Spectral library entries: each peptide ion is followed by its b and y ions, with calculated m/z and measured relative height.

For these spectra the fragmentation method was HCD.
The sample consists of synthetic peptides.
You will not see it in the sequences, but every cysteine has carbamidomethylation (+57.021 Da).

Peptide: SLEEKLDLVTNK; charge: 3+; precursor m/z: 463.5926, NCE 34
147.113=38 [y1]
201.123=62 [b2]
231.140=2 [y4(2+)]
261.156=57 [y2]
330.166=3 [b3]
362.203=100 [y3]
459.209=2 [b4]
461.272=48 [y4]
465.785=30 [y8(2+)]
574.356=34 [y5]
587.304=2 [b5]
594.827=16 [y10(2+)]
651.369=5 [y11(2+)]
689.383=56 [y6]
700.388=7 [b6]
802.467=50 [y7]
815.415=11 [b7]
928.499=4 [b8]
930.562=14 [y8]
1059.604=1 [y9]

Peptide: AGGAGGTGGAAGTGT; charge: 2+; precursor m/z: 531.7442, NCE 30
120.066=83 [y1]
129.066=30 [b2]
177.087=92 [y2]
186.087=100 [b3]
257.124=70 [b4]
278.135=11 [y3]
314.146=37 [b5]
335.156=17 [y4]
371.167=17 [b6]
406.193=14 [y5]
472.215=32 [b7]
529.237=17 [b8]
586.258=9 [b9]
591.273=6 [y8]
657.295=26 [b10]
692.321=10 [y9]
728.332=22 [b11]
749.342=8 [y10]
785.354=17 [b12]
806.364=4 [y11]
886.401=13 [b13]

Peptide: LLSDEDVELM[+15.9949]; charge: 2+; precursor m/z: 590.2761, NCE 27
166.053=100 [y1]
227.175=11 [b2]
279.137=28 [y2]
314.207=2 [b3]
408.180=5 [y3]
429.234=2 [b4]
507.248=3 [y4]
558.277=4 [b5]
673.304=5 [b6]
772.372=5 [b7]
901.415=9 [b8]
953.377=4 [y8]

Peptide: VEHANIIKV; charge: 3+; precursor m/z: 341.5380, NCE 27
118.086=19 [y1]
180.136=2 [y3(2+)]
183.592=4 [b3(2+)]
219.111=2 [b4(2+)]
229.118=5 [b2]
236.678=5 [y4(2+)]
246.181=100 [y2]
276.132=8 [b5(2+)]
332.674=1 [b6(2+)]
359.265=43 [y3]
366.177=37 [b3]
397.748=21 [y7(2+)]
437.214=23 [b4]
453.264=51 [b8(2+)]
462.269=58 [y8(2+)]
472.349=9 [y4]
551.257=46 [b5]
586.392=8 [y5]
657.429=24 [y6]
664.341=18 [b6]
777.425=2 [b7]
794.488=1 [y7]

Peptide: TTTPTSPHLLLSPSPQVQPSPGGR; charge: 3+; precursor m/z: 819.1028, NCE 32
175.119=39 [y1]
203.103=5 [b2]
386.215=15 [y4]
473.247=5 [y5]
511.773=32 [y10(2+)]
570.299=100 [y6]
603.815=6 [y12(2+)]
647.331=5 [y13(2+)]
698.358=31 [y7]
797.426=31 [y8]
823.394=35 [b8]
925.485=8 [y9]
934.013=3 [y18(2+)]
936.479=8 [b9]
1022.538=28 [y10]
1049.563=12 [b10]
1076.579=3 [y21(2+)]
1109.570=9 [y11]
1162.647=7 [b11]
1206.623=18 [y12]
1249.679=14 [b12]
1293.655=9 [y13]
1406.739=5 [y14]
1433.763=11 [b14]

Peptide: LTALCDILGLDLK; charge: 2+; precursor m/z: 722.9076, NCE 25
147.113=16 [y1]
215.139=43 [b2]
260.197=15 [y2]
286.176=24 [b3]
375.224=20 [y3]
399.260=16 [b4]
488.308=8 [y4]
523.781=13 [y9(2+)]
545.329=48 [y5]
580.323=11 [y10(2+)]
615.842=21 [y11(2+)]
658.413=32 [y6]
666.366=27 [y12(2+)]
674.318=11 [b6]
771.497=13 [y7]
787.402=14 [b7]
886.524=37 [y8]
957.507=9 [b9]
1046.555=100 [y9]
1159.639=29 [y10]
1230.676=43 [y11]

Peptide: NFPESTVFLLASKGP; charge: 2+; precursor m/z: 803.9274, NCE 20
116.071=1 [y1]
173.092=8 [y2]
262.119=17 [b2]
301.187=5 [y3]
388.219=7 [y4]
459.256=10 [y5]
572.340=10 [y6]
673.372=100 [y13(2+)]
685.424=3 [y7]
746.396=10 [b14(2+)]
746.906=7 [y14(2+)]
832.493=7 [y8]
1035.515=3 [b9]
1148.599=3 [b10]
1219.636=3 [b11]
1306.668=3 [b12]
1345.736=27 [y13]
1434.763=3 [b13]
1492.805=3 [y14]

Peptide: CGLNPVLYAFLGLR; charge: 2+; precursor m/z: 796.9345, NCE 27
175.119=2 [y1]
218.059=20 [b2]
331.143=36 [b3]
345.224=4 [y3]
445.186=25 [b4]
574.845=8 [y10(2+)]
605.377=3 [y5]
676.414=17 [y6]
839.477=36 [y7]
952.561=32 [y8]
1051.630=13 [y9]
1148.683=100 [y10]
1262.726=29 [y11]